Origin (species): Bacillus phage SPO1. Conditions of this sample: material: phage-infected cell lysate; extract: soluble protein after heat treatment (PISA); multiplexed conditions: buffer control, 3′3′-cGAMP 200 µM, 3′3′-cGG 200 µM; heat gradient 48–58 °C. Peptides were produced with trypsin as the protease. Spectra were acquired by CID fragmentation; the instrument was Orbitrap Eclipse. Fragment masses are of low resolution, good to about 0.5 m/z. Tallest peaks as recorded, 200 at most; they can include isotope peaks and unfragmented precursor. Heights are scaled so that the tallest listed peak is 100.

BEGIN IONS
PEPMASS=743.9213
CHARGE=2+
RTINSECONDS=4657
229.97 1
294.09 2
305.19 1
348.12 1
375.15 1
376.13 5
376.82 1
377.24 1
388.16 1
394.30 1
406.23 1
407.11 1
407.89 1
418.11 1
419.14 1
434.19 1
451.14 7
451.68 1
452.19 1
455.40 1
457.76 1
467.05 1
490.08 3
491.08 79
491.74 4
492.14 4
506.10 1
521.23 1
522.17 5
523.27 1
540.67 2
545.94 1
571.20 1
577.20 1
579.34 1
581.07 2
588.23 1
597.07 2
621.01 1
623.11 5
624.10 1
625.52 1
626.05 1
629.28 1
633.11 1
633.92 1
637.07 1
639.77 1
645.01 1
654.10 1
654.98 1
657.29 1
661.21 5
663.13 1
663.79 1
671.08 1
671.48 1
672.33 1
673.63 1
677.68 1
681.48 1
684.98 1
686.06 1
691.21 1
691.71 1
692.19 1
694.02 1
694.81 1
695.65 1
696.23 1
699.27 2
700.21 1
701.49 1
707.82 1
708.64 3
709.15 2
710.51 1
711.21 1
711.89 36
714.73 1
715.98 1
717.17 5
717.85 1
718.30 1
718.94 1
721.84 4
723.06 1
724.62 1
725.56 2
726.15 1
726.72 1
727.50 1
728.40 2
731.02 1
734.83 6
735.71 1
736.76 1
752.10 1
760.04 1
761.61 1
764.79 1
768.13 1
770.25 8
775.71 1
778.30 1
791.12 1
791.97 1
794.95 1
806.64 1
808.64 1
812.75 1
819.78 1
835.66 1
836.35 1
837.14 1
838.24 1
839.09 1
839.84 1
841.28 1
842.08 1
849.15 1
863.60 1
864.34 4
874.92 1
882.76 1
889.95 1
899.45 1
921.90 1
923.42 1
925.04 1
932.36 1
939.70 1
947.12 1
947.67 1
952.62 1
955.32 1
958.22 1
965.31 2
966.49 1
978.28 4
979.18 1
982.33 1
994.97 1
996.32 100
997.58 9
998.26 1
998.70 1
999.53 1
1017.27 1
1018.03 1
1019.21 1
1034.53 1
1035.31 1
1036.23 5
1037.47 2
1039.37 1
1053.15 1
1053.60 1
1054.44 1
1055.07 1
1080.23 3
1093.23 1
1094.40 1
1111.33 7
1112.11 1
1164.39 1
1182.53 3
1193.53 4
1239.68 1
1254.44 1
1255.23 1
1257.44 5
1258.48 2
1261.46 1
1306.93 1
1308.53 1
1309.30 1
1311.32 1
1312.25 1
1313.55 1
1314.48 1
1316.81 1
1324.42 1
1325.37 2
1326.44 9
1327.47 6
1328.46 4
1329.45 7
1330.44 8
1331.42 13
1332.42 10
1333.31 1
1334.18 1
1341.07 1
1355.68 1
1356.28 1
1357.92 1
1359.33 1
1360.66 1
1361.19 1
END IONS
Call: [TMTpro]-ADPEFTAK[TMTpro], probability 99%
Calculated mass: 1485.8324 Da; Precursor error: -3.0 ppm; Observed mass: 1485.828 Da; Order not fixed by the main ion series: P3-E4
Peak assignments:
| m/z | ion |
|---|---|
| 451.14 | y1 |
| 522.17 | y2 |
| 623.11 | y3 |
| 770.25 | y4 |
| 996.32 | y6 |
| 1111.33 | y7 |
| 376.13 | b1 |
| 491.08 | b2 |
| 717.17 | b4 |
| 864.34 | b5 |
| 965.31 | b6 |
| 1036.23 | b7 |
| 978.28 | y6-H2O |
| 699.27 | b4-H2O |
| 734.83 | parent-H2O²⁺ |
| 523.27 | y2 isotope |
| 624.10 | y3 isotope |
| 700.21 | b4-H2O isotope |
| 966.49 | b6 isotope |
| 979.18 | y6-H2O isotope |